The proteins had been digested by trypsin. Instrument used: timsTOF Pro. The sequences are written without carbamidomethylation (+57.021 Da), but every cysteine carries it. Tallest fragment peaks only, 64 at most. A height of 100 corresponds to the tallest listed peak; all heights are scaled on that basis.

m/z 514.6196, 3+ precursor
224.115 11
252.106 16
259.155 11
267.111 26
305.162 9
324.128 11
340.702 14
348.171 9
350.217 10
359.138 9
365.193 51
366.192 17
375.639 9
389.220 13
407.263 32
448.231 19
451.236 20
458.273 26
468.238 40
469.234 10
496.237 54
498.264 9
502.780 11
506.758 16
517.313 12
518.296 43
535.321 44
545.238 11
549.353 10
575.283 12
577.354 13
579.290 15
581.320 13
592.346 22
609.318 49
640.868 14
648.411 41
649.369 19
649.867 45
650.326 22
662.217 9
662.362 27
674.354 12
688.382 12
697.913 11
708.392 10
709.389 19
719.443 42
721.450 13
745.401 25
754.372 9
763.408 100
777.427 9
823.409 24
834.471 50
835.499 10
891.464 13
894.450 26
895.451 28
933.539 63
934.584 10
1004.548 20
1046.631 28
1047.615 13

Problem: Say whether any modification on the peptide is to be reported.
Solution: None to report.

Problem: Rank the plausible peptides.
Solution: MINHIVDALQFLK
Match confidence: 0.99

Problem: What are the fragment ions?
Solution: 407.263 (y(3)) | 535.321 (y(4)) | 648.411 (y(5)) | 719.443 (y(6)) | 834.471 (y(7)) | 933.539 (y(8)) | 1046.631 (y(9)) | 592.346 (y(10)++) | 649.369 (y(11)++) | 496.237 (b(4)) | 609.318 (b(5)) | 305.162 (b(5)++) | 708.392 (b(6)) | 823.409 (b(7)) | 894.450 (b(8)) | 517.313 (y(4)-H2O) | 518.296 (y(4)-NH3) | 458.273 (y(8)-H2O++) | 468.238 (a(4)) | 581.320 (a(5)) | 350.217 (HIV internal) | 365.193 (INH internal) | 389.220 (LQF internal) | 895.451 (b(8) 13C)

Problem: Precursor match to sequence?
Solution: theoretical_mz=514.6218; error=-4.3 ppm.